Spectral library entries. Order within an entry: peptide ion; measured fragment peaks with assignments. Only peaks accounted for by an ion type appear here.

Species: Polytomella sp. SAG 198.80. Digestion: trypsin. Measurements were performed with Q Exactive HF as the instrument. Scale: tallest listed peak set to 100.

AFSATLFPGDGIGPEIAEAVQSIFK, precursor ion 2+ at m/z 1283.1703
x=460.217 abundance=4 assignment=b5-18
x=478.226 abundance=3 assignment=b5
x=573.302 abundance=10 assignment=b6-18
x=591.315 abundance=4 assignment=b6
x=622.355 abundance=4 assignment=y5
x=721.433 abundance=3 assignment=y6
x=792.458 abundance=7 assignment=y7
x=914.474 abundance=10 assignment=y18^2
x=921.496 abundance=7 assignment=y8
x=992.539 abundance=13 assignment=y9
x=1105.617 abundance=5 assignment=y10
x=1331.710 abundance=20 assignment=y12
x=1388.738 abundance=55 assignment=y13
x=1558.845 abundance=26 assignment=y15
x=1730.904 abundance=8 assignment=y17
x=1809.920 abundance=10 assignment=y18-18
x=1827.944 abundance=100 assignment=y18
Assignment confidence: 0.99

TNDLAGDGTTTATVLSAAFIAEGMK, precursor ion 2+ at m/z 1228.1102
x=331.124 abundance=35 assignment=b3
x=335.176 abundance=7 assignment=y3
x=444.209 abundance=6 assignment=b4
x=464.213 abundance=6 assignment=y4
x=515.244 abundance=9 assignment=b5
x=535.254 abundance=29 assignment=y5
x=648.340 abundance=18 assignment=y6
x=669.275 abundance=5 assignment=b7-18
x=795.403 abundance=44 assignment=y7
x=866.442 abundance=26 assignment=y8
x=937.475 abundance=13 assignment=y9
x=1024.515 abundance=78 assignment=y10
x=1137.594 abundance=100 assignment=y11
x=1236.648 abundance=43 assignment=y12
x=1337.702 abundance=84 assignment=y13
x=1408.730 abundance=45 assignment=y14
x=1509.770 abundance=45 assignment=y15
x=1610.821 abundance=56 assignment=y16
x=1940.946 abundance=64 assignment=y20
Assignment confidence: 0.99